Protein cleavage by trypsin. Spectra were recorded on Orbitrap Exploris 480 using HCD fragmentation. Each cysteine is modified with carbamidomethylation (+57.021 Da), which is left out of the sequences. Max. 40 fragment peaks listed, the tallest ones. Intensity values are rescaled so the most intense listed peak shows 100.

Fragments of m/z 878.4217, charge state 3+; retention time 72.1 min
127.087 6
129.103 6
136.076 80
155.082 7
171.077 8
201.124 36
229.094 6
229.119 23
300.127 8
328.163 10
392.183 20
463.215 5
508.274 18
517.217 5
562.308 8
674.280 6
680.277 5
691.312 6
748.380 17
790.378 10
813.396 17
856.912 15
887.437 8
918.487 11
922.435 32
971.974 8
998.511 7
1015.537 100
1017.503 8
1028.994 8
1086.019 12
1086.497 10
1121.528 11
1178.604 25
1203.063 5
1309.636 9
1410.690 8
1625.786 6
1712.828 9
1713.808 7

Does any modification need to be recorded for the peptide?
No, there is none to report.

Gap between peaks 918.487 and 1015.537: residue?
gap=97.050; residue=proline (P); residue mass=97.053

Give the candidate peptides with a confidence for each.
- DLYANNVMSGGTTMYPGIADRMQK, probability 0.90

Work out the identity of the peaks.
int(PG-CO) at 127.087, y1-H2O+ at 129.103, immonium Y at 136.076, int(PG) at 155.082, a2+ at 201.124, int(NN) at 229.094, b2+ at 229.119, int(NNV) at 328.163, b3+ at 392.183, y9++ at 508.274, b6-NH3+ at 674.280, b6+ at 691.312, y6+ at 748.380, b7+ at 790.378, y15++ at 813.396, y16++ at 856.912, y8+ at 918.487, y17++ at 922.435, y18++ at 971.974, y9-NH3+ at 998.511, y9+ at 1015.537, y19++ at 1028.994, y20++ at 1086.019, y21++ at 1121.528, y10+ at 1178.604, y22++ at 1203.063, y11+ at 1309.636, y12+ at 1410.690, y15+ at 1625.786, y16+ at 1712.828